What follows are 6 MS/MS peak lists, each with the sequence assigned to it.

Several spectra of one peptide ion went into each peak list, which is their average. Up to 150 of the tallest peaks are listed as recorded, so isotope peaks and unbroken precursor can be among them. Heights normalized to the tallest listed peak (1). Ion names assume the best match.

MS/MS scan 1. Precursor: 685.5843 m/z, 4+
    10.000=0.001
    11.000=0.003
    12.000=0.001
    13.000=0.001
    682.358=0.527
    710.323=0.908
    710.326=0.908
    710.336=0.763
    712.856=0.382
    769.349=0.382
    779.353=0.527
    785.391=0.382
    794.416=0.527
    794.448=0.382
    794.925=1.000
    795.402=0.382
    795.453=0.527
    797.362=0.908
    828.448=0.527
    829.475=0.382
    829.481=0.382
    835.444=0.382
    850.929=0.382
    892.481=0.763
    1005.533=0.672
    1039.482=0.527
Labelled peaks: y7 at 835.444; y8 at 892.481; y9 at 1005.533; y13++ at 712.856; y14++ at 794.416; y15++ at 850.929; y19+++ at 710.336; b6 at 710.323; b7 at 797.362; b9 at 1039.482; y14-H2O++ at 785.391; b7-H2O at 779.353; y14++ iso1 at 794.925
Sequence: RDHSDVSNQLYANYAIGKDVQAM[+15.9949]K
Probability correct: 90%

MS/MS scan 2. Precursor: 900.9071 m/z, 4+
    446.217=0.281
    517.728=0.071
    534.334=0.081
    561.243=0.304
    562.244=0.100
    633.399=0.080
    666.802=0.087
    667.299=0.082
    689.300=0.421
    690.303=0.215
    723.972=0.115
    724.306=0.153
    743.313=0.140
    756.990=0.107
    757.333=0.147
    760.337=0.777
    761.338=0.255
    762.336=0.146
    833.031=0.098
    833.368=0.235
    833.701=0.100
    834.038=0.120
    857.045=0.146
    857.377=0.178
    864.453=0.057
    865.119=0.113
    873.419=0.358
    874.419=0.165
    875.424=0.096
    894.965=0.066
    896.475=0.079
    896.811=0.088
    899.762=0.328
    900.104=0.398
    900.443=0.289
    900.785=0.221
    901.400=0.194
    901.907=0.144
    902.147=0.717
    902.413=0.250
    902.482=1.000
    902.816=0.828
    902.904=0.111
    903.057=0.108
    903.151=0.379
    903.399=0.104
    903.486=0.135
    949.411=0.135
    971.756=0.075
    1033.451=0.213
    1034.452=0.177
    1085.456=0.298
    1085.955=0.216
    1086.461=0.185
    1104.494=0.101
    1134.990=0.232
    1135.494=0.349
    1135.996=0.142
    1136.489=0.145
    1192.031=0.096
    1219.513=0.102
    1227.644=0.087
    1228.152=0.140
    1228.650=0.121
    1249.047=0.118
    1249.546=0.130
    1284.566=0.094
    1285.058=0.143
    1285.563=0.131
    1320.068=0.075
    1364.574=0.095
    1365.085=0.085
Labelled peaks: y4 at 446.217; y5 at 561.243; y6 at 689.300; y7 at 760.337; y8 at 873.419; y9 at 1033.451; y10 at 1104.494; y11 at 1219.513; y12++ at 666.802; b20++ at 1085.456; b20+++ at 723.972; b21++ at 1134.990; b21+++ at 756.990; b23++ at 1249.047; b23+++ at 833.031; b24++ at 1284.566; b25++ at 1364.574; y7-NH3 at 743.313; y5 iso1 at 562.244; y12++ iso1 at 667.299; y6 iso1 at 690.303; b20+++ iso1 at 724.306; b21+++ iso1 at 757.333; y7 iso1 at 761.338; y7 iso2 at 762.336; b23+++ iso1 at 833.368; b23+++ iso2 at 833.701; b23+++ iso3 at 834.038; y8 iso1 at 874.419; y8 iso2 at 875.424; y9 iso1 at 1034.452; b20++ iso1 at 1085.955; b20++ iso2 at 1086.461; b21++ iso1 at 1135.494; b21++ iso2 at 1135.996; b21++ iso3 at 1136.489; b23++ iso1 at 1249.546; b24++ iso1 at 1285.058; b24++ iso2 at 1285.563; b25++ iso1 at 1365.085
Sequence: TSESVNEGHPDKLC[+57.0215]DQVSDAVLDAC[+57.0215]LAQDPDSK
Probability correct: 90%

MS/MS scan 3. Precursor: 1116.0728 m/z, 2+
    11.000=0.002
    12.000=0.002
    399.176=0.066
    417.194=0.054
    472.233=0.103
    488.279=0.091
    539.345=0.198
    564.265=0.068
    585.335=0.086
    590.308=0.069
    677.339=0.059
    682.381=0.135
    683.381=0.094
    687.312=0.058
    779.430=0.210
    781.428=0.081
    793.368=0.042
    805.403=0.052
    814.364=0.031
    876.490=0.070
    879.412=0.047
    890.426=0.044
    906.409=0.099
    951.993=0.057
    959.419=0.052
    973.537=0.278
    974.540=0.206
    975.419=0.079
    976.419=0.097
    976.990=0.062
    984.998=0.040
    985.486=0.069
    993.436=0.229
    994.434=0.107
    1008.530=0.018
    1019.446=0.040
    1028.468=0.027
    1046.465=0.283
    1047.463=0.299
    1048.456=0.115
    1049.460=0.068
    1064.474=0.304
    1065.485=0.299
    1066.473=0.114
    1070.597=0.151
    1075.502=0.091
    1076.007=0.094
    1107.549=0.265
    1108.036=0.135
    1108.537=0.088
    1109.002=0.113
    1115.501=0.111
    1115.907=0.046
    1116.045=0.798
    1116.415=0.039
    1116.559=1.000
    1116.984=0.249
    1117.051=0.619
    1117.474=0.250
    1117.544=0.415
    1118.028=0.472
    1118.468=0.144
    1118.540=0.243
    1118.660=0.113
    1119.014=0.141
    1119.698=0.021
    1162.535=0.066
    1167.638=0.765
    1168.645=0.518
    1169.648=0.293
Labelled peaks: y4 at 488.279; y5 at 585.335; y6 at 682.381; y7 at 779.430; y8 at 876.490; y9 at 973.537; y10 at 1070.597; y11 at 1167.638; b4 at 417.194; b5 at 564.265; b6 at 677.339; b8 at 906.409; b9 at 993.436; b10 at 1064.474; b19++ at 984.998; b4-H2O at 399.176; b9-H2O at 975.419; b9-NH3 at 976.419; b10-H2O at 1046.465; b10-NH3 at 1047.463; parent-NH3++ at 1107.549; parent++ at 1116.045; y6 iso1 at 683.381; y9 iso1 at 974.540; b19++ iso1 at 985.486; b9 iso1 at 994.434; b10-NH3 iso1 at 1048.456; b10-NH3 iso2 at 1049.460; b10 iso1 at 1065.485; b10 iso2 at 1066.473; parent-NH3++ iso1 at 1108.036; parent-NH3++ iso2 at 1108.537; parent++ iso1 at 1116.559; parent++ iso2 at 1117.051; parent++ iso3 at 1117.544; y11 iso1 at 1168.645; y11 iso2 at 1169.648
Sequence: SEISFLDNSAPPPPPPPPKPF
Probability correct: 99%

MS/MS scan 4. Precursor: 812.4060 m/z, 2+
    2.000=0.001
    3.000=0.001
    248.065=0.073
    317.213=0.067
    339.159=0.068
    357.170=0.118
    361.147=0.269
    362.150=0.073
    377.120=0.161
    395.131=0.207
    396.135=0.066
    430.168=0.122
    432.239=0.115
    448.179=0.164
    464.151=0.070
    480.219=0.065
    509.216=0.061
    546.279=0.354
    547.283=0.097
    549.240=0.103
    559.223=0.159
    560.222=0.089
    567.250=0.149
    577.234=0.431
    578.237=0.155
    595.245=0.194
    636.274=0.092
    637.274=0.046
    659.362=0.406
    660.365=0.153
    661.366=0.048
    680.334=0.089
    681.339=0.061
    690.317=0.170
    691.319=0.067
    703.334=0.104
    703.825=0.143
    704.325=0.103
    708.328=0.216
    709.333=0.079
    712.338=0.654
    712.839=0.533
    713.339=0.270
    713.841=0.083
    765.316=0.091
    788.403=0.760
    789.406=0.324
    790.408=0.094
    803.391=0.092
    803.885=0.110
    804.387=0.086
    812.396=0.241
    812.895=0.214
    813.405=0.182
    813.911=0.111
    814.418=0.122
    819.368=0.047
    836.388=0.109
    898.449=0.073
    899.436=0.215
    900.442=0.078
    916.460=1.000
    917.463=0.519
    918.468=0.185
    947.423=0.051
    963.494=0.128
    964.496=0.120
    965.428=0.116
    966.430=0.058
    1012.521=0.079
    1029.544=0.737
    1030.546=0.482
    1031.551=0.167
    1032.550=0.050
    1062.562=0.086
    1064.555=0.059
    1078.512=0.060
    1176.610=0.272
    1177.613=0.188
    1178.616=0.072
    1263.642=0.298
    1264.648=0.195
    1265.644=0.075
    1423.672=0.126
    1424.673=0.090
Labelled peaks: y3 at 317.213; y4 at 432.239; y5 at 546.279; y6 at 659.362; y7 at 788.403; y8 at 916.460; y9 at 1029.544; y10 at 1176.610; y11 at 1263.642; y12 at 1423.672; y12++ at 712.338; b3 at 361.147; b4 at 448.179; b5 at 595.245; b6 at 708.328; b7 at 836.388; b8 at 965.428; b9 at 1078.512; y8-H2O at 898.449; y8-NH3 at 899.436; y9-NH3 at 1012.521; y12-H2O++ at 703.334; y12-NH3++ at 703.825; b4-H2O at 430.168; b5-H2O at 577.234; b6-H2O at 690.317; b7-NH3 at 819.368; b8-H2O at 947.423; a5 at 567.250; a6 at 680.334; parent-H2O++ at 803.391; parent-NH3++ at 803.885; parent++ at 812.396; int C[+57.0215]S at 248.065; int ELN-H2O at 339.159; int ELN at 357.170; int C[+57.0215]SF-H2O at 377.120; int C[+57.0215]SF at 395.131; b3 iso1 at 362.150; int C[+57.0215]SF iso1 at 396.135; y5 iso1 at 547.283; b5-H2O iso1 at 578.237; y6 iso1 at 660.365; y6 iso2 at 661.366; a6 iso1 at 681.339; b6-H2O iso1 at 691.319; y12-NH3++ iso1 at 704.325; b6 iso1 at 709.333; y12++ iso1 at 712.839; y12++ iso2 at 713.339; y12++ iso3 at 713.841; y7 iso1 at 789.406; y7 iso2 at 790.408; parent-NH3++ iso1 at 804.387; parent++ iso1 at 812.895; parent++ iso2 at 813.405; parent++ iso3 at 813.911; y8-NH3 iso1 at 900.442; y8 iso1 at 917.463; y8 iso2 at 918.468; b8 iso1 at 966.430; y9 iso1 at 1030.546; y9 iso2 at 1031.551; y9 iso3 at 1032.550; y10 iso1 at 1177.613; y10 iso2 at 1178.616; y11 iso1 at 1264.648; y11 iso2 at 1265.644; y12 iso1 at 1424.673
Sequence: SIC[+57.0215]SFLQELNDAVK
Probability correct: 99%

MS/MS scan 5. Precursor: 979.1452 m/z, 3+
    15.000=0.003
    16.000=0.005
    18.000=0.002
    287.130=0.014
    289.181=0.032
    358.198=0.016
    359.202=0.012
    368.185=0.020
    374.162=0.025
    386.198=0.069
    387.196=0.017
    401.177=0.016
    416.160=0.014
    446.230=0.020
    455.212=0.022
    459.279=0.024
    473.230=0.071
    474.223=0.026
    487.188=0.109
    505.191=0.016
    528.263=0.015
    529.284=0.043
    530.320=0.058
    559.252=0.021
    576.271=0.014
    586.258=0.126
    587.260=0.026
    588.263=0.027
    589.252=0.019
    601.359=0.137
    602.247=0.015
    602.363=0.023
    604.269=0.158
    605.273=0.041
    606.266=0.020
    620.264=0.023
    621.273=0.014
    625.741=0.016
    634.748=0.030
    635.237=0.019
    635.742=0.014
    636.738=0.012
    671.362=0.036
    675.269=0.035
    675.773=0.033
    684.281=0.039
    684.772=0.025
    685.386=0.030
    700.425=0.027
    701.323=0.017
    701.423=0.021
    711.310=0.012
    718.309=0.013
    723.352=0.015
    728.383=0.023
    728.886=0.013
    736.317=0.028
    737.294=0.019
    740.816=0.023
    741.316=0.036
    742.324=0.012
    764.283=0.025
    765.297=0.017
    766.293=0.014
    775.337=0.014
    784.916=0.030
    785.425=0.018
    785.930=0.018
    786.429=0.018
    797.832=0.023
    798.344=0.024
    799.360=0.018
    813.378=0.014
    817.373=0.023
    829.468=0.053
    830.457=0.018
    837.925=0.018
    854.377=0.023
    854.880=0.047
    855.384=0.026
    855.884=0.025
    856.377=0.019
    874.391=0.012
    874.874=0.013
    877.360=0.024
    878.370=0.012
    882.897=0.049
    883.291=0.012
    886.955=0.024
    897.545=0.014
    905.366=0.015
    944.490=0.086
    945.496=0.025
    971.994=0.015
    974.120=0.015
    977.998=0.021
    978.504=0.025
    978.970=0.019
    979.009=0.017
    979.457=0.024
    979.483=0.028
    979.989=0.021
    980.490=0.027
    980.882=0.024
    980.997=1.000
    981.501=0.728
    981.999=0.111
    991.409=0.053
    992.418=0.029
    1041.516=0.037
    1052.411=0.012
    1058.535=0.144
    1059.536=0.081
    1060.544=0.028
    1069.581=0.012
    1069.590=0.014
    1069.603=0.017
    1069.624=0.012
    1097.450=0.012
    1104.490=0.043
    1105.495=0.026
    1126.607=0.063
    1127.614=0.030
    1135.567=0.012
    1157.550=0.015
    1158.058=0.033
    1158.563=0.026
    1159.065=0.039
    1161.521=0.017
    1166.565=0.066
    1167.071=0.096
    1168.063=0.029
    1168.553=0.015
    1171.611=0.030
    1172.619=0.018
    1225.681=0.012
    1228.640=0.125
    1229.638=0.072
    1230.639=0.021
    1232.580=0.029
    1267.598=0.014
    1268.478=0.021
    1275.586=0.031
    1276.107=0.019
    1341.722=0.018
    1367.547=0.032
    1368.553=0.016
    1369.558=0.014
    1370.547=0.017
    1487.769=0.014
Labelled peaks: y3 at 289.181; y5 at 459.279; y6 at 530.320; y7 at 601.359; y8 at 700.425; y9 at 829.468; y10 at 944.490; y11 at 1058.535; y12 at 1171.611; y13 at 1228.640; y14 at 1341.722; y14++ at 671.362; y15++ at 728.383; y16++ at 784.916; y23++ at 1166.565; y25++ at 1275.586; b4 at 287.130; b5 at 386.198; b6 at 473.230; b7 at 604.269; b8 at 701.323; b10 at 905.366; b11 at 1052.411; b13 at 1268.478; b14 at 1367.547; y11-NH3 at 1041.516; y23-H2O++ at 1157.550; y23-NH3++ at 1158.058; b5-H2O at 368.185; b6-H2O at 455.212; b7-H2O at 586.258; a5 at 358.198; a7 at 576.271; b5 iso1 at 387.196; b7-H2O iso1 at 587.260; y7 iso1 at 602.363; b7 iso1 at 605.273; b7 iso2 at 606.266; y8 iso1 at 701.423; y15++ iso1 at 728.886; y16++ iso1 at 785.425; y16++ iso2 at 785.930; y16++ iso3 at 786.429; y10 iso1 at 945.496; y11 iso1 at 1059.536; y11 iso2 at 1060.544; y23-NH3++ iso1 at 1158.563; y23-NH3++ iso2 at 1159.065; y23++ iso1 at 1167.071; y12 iso1 at 1172.619; y13 iso1 at 1229.638; y13 iso2 at 1230.639; y25++ iso1 at 1276.107; b14 iso1 at 1368.553; b14 iso2 at 1369.558; b14 iso3 at 1370.547
Sequence: SGAAVSMPGM[+15.9949]M[+15.9949]DTVLNLGLNDQ[+0.9840]VAAGLAAK
Probability correct: 99%

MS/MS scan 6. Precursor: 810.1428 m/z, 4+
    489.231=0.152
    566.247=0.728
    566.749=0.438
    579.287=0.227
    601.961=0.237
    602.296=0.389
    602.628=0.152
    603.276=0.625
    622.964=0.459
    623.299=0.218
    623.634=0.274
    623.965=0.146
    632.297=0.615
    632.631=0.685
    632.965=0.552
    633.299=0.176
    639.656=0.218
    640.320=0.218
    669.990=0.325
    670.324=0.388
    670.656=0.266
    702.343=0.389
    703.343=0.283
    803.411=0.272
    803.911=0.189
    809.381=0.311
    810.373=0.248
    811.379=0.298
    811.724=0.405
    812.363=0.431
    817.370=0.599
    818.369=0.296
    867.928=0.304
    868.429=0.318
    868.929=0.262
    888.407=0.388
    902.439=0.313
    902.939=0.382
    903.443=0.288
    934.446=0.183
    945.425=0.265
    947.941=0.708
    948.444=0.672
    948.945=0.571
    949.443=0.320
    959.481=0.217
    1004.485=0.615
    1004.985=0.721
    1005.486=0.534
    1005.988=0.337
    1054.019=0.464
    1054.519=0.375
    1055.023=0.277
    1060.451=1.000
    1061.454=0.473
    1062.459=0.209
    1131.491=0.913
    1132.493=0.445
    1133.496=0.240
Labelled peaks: y4 at 489.231; y5 at 603.276; y6 at 702.343; y7 at 817.370; y8 at 888.407; y9 at 945.425; y10 at 1060.451; y11 at 1131.491; y11++ at 566.247; b15++ at 803.411; b16++ at 867.928; b17++ at 947.941; b17+++ at 632.297; b18++ at 1004.485; b18+++ at 669.990; b19++ at 1054.019; y11++ iso1 at 566.749; b17+++ iso1 at 632.631; b17+++ iso2 at 632.965; b17+++ iso3 at 633.299; b18+++ iso1 at 670.324; b18+++ iso2 at 670.656; y6 iso1 at 703.343; b15++ iso1 at 803.911; y7 iso1 at 818.369; b16++ iso1 at 868.429; b16++ iso2 at 868.929; b17++ iso1 at 948.444; b17++ iso2 at 948.945; b17++ iso3 at 949.443; b18++ iso1 at 1004.985; b18++ iso2 at 1005.486; b18++ iso3 at 1005.988; b19++ iso1 at 1054.519; b19++ iso2 at 1055.023; y10 iso1 at 1061.454; y10 iso2 at 1062.459; y11 iso1 at 1132.493; y11 iso2 at 1133.496
Sequence: TPLHVAALHGWHDVAEC[+57.0215]LVAN[+0.9840]GADVNAQDR
Probability correct: 90%

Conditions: Source species: Zea mays. Fragmentation | CID.